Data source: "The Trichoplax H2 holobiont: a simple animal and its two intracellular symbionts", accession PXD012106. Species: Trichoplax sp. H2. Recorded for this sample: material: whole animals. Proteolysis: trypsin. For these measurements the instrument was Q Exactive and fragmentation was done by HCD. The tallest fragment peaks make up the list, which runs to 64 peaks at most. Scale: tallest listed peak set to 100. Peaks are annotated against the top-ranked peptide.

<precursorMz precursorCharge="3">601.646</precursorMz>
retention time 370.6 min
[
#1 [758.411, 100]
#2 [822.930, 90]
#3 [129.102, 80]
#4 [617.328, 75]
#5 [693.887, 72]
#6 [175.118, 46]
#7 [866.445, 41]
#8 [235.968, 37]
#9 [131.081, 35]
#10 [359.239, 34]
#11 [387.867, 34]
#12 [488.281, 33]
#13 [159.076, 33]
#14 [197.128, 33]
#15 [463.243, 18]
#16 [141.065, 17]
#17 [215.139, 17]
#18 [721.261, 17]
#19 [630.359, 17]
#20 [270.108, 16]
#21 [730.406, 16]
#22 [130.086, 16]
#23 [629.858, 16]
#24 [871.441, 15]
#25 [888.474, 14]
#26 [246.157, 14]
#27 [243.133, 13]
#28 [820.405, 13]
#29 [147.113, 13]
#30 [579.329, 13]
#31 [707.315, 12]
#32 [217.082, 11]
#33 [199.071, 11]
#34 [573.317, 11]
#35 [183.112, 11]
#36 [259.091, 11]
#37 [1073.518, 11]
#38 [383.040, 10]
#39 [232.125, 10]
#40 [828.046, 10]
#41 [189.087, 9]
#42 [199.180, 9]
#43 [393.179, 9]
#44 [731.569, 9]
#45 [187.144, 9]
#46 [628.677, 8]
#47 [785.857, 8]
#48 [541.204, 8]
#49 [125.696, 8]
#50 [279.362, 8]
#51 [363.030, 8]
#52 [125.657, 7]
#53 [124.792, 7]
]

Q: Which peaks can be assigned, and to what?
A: y1+ (175.118), y2+ (246.157), y3+ (359.239), y4+ (488.281), y5+ (617.328), y6+ (730.406), y8+ (888.474), y10++ (579.329), y11++ (629.858), y12++ (693.887), y13++ (758.411), y14++ (822.930), y15++ (866.445), b2+ (159.076), b10+ (1073.518), y8-NH3+ (871.441), b2-H2O+ (141.065), b3-H2O+ (270.108), a2+ (131.081), int(SE-CO) (189.087), int(SE-H2O) (199.071), int(IE-CO) (215.139), int(SE) (217.082), int(IE) (243.133), int(EE) (259.091), y11++ 13C (630.359)

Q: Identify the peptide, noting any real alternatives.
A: ASEEQTRLSAIEEIAR (prob. 99%)